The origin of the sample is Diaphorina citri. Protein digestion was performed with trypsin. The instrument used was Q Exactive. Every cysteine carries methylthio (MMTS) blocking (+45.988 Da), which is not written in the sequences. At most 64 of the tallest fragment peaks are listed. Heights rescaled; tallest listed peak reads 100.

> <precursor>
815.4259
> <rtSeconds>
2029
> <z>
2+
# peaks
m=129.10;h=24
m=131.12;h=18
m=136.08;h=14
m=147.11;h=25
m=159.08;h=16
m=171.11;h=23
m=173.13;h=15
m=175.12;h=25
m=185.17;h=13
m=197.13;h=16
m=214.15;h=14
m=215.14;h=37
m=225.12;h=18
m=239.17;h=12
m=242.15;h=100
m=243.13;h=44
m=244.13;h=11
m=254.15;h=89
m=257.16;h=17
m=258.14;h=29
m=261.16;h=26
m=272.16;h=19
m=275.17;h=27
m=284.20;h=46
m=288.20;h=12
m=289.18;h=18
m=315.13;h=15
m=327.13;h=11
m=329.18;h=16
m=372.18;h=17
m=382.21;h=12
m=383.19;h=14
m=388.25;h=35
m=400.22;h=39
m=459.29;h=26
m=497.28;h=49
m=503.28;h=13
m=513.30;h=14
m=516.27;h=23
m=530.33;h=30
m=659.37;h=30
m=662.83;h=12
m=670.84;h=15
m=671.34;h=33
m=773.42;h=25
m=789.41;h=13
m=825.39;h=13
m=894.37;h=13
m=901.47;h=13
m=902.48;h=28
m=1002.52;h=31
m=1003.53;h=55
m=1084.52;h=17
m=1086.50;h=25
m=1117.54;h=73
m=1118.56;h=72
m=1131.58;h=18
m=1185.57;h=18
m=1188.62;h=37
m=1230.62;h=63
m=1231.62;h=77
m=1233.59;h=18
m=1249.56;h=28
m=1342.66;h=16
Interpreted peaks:
m/z 147.11: y1
m/z 275.17: y2
m/z 388.25: y3
m/z 459.29: y4
m/z 530.33: y5
m/z 659.37: y6
m/z 773.42: y7
m/z 901.47: y8
m/z 1002.52: y9
m/z 1117.54: y10
m/z 1230.62: y11
m/z 159.08: b2
m/z 272.16: b3
m/z 400.22: b4
m/z 513.30: b5
m/z 129.10: y1-H2O
m/z 257.16: y2-H2O
m/z 258.14: y2-NH3
m/z 670.84: y12-H2O++
m/z 254.15: b3-H2O
m/z 382.21: b4-H2O
m/z 383.19: b4-NH3
m/z 315.13: internal NEA
m/z 329.18: internal SLQ
m/z 1231.62: y11 isotope
Peptide: ASLQLDTQNEAALQK
Confidence: 0.99
Close rivals: none
PTMs: none
Mass error: +0.2 ppm
Bond coverage: 13 of 14
Source protein: LOW QUALITY PROTEIN: titin (LOC103524768, A0A3Q0IN52)
Residues: 1804-1818
Precursor neutral mass: 1628.837 Da